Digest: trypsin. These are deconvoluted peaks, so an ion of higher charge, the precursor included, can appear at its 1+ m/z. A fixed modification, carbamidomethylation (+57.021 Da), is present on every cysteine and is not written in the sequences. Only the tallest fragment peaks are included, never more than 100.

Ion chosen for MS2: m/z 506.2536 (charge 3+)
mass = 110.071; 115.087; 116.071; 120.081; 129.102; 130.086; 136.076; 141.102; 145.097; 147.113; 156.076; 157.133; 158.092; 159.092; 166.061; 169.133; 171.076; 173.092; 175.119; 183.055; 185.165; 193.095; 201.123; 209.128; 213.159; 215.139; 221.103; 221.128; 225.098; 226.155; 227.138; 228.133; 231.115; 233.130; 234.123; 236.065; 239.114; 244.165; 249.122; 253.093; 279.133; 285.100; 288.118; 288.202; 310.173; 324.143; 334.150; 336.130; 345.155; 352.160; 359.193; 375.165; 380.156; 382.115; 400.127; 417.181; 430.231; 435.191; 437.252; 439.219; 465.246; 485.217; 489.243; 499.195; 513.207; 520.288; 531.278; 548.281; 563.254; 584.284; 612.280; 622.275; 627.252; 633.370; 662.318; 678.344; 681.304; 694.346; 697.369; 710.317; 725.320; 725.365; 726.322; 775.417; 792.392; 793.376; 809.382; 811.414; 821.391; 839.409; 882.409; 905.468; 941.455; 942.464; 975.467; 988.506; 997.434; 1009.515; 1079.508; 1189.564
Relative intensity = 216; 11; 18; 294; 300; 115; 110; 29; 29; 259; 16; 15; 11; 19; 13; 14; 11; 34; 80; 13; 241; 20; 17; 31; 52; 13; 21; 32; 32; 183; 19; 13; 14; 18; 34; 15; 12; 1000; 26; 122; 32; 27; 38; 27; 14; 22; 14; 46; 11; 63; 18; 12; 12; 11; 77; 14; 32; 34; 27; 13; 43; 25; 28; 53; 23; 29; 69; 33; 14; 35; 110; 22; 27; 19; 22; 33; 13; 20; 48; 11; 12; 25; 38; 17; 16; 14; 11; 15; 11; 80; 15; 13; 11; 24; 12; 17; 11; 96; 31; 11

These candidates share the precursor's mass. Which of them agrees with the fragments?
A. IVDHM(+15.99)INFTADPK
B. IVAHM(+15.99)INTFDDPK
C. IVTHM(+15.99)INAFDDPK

Answer: A, IVDHM(+15.99)INFTADPK. The b and y ions that match come to 15 for A, 4 for B and 4 for C.

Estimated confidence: confident, 99%
Ion assignments:
y(1): 147.113
y(2): 244.165
y(3): 359.193
y(4): 430.231
y(5): 531.278
y(6): 678.344
y(7): 792.392
y(8): 905.468
y(10): 1189.564
b(2): 213.159
b(4): 465.246
b(4) 2+: 233.130
b(5): 612.280
b(6): 725.365
b(7): 839.409
y(1)-H2O: 129.102
y(1)-NH3: 130.086
y(2)-H2O: 226.155
y(2)-NH3: 227.138
y(9)-CH4SO: 988.506
b(3)-H2O: 310.173
b(5)-CH4SO: 548.281
b(7)-H2O: 821.391
a(2): 185.165
a(4): 437.252
a(5): 584.284
a(6): 697.369
a(7): 811.414
int. TA-CO: 145.097
int. TA: 173.092
int. FT-CO: 221.128
int. DH-CO: 225.098
int. IN: 228.133
int. FT-H2O: 231.115
int. FT: 249.122
int. DH: 253.093
int. HM(+15.99): 285.100
int. TAD: 288.118
int. VDH: 352.160
int. DHM(+15.99): 400.127
int. VDHM(+15.99): 499.195
H immonium: 110.071
F immonium: 120.081